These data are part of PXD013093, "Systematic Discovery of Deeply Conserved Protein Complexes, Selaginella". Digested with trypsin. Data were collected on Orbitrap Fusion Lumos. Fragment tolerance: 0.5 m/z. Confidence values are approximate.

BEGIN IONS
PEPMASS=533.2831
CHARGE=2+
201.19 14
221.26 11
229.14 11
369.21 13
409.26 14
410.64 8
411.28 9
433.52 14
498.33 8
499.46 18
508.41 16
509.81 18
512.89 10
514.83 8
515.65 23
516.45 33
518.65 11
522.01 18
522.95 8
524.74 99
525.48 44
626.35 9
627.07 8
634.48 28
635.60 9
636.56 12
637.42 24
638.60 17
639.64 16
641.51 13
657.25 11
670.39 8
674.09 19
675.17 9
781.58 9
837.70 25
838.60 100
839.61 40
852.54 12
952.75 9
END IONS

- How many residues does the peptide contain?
  Number of residues: 9.

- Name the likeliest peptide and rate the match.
  IDSLEVYAR (very strong, 99%)

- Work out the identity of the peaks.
  409.26: y3, 508.41: y4, 637.42: y5, 229.14: b2, 411.28: b4-H2O, 201.19: a2, 524.74: precursor-H2O²⁺

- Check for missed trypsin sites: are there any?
  There are none.